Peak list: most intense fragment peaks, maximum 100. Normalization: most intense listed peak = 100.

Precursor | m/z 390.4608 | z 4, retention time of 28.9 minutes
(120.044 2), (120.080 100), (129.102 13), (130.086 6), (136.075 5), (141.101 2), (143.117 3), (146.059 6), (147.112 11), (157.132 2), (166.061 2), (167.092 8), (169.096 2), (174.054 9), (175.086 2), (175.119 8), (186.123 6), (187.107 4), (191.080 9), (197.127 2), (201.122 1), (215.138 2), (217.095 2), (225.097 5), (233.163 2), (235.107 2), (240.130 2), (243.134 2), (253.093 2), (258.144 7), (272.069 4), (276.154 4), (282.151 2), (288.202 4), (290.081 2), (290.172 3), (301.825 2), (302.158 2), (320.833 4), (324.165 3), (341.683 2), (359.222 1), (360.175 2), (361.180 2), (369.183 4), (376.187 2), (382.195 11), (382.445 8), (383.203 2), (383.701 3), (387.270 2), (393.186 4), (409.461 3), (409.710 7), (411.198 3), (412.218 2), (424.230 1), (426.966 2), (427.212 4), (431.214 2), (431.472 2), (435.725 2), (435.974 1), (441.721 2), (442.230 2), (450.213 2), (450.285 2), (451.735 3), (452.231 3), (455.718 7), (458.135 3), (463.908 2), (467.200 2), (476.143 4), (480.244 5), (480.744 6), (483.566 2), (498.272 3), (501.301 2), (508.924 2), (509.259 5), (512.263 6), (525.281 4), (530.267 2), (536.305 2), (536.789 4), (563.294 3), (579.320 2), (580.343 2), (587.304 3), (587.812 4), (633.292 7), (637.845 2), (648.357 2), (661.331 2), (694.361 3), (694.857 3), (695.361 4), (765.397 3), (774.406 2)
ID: HSVSVDREIFIEK (firm, 99%)
Error: -0.6 ppm
Backbone bonds with an ion: 8 of 12
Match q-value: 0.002
From protein: Probable glutamine--tRNA ligase (qars-1, O62431)
Location: 612-624
Protein's organism: Caenorhabditis elegans
Observed mass: 1557.814 Da
Assigned peaks: 147.112 is y1, 276.154 is y2, 536.305 is y4, 525.281 is y8^2+, 225.097 is b2, 324.165 is b3, 411.198 is b4, 455.718 is b8^2+, 512.263 is b9^2+, 129.102 is y1-H2O, 130.086 is y1-NH3, 258.144 is y2-H2O, 393.186 is b4-H2O, 382.195 is b7-H2O^2+, 383.203 is a4, 120.080 is immonium F

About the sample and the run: organism=Caenorhabditis elegans. Conditions of this sample: material: embryos; treatment: heat stress (26 °C); extract: GFP-Trap immunoprecipitation. The peptides result from digestion with trypsin. How were the spectra acquired? On Orbitrap Exploris 480, using HCD.